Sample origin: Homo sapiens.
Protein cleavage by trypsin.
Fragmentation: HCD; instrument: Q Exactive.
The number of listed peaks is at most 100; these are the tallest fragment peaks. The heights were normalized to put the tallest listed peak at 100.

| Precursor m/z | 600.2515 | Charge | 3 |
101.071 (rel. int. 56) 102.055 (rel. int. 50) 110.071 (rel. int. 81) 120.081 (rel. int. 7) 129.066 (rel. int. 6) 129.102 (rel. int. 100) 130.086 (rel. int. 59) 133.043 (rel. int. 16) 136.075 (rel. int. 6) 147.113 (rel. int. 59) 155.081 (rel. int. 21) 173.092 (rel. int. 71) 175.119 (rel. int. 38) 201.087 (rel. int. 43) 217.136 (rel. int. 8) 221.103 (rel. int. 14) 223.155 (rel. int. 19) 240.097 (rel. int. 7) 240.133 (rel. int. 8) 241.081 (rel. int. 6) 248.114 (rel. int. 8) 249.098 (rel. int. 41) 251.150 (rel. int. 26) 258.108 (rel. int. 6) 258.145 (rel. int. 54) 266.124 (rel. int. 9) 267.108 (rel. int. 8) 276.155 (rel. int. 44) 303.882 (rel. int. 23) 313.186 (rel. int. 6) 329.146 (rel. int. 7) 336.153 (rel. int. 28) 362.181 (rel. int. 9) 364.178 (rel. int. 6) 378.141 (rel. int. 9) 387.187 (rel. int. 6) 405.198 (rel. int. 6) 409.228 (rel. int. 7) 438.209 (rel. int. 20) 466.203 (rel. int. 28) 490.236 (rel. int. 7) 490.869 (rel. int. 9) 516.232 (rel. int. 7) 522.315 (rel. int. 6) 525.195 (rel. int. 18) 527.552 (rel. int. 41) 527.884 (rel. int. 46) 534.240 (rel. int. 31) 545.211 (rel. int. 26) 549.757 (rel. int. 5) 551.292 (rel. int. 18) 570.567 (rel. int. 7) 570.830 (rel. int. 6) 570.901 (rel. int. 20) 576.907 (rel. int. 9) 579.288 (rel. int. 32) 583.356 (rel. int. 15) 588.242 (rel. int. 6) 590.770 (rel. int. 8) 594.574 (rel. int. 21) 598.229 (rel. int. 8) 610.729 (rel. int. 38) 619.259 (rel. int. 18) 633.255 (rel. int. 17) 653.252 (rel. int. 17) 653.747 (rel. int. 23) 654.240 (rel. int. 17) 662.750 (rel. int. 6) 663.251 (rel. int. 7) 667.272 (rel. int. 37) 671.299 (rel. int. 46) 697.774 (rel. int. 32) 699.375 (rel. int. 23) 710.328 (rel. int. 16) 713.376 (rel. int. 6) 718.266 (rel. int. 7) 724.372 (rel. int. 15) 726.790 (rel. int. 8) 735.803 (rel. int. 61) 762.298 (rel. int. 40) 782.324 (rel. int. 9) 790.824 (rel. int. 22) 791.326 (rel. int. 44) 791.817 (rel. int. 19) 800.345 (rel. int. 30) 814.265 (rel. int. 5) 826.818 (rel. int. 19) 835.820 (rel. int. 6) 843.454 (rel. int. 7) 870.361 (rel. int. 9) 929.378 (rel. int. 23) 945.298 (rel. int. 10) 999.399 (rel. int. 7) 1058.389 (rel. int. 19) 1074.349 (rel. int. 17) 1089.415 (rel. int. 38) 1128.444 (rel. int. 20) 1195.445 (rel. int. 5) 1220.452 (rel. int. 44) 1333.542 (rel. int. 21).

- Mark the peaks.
  147.113 y1, 276.155 y2, 405.198 y3, 534.240 y4, 671.299 y5, 336.153 y5++, 800.345 y6, 929.378 y7, 1089.415 y8, 545.211 y8++, 1220.452 y9, 610.729 y9++, 1333.542 y10, 667.272 y10++, 735.803 y11++, 490.869 y11+++, 201.087 b2, 329.146 b3, 466.203 b4, 579.288 b5, 710.328 b6, 870.361 b7, 999.399 b8, 1128.444 b9, 633.255 b10++, 697.774 b11++, 762.298 b12++, 826.818 b13++, 129.102 y1-H2O, 130.086 y1-NH3, 258.145 y2-H2O, 387.187 y3-H2O, 516.232 y4-H2O, 782.324 y6-H2O, 790.824 y12-H2O++, 791.326 y12-NH3++, 173.092 a2, 438.209 a4, 551.292 a5, 594.574 precursor-NH3+++, 223.155 int HL-CO, 240.097 int EQ-H2O, 249.098 int EH-H2O, 251.150 int HL, 258.108 int EQ, 266.124 int QH, 267.108 int EH, 525.195 int EEHE, 101.071 imm(Q), 102.055 imm(E), 110.071 imm(H), 133.043 imm(C(cam))

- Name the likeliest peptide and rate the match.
  AEQHLMC[Carbamidomethyl]EEHEEEK
Match confidence: 0.99
Alternatives: n/a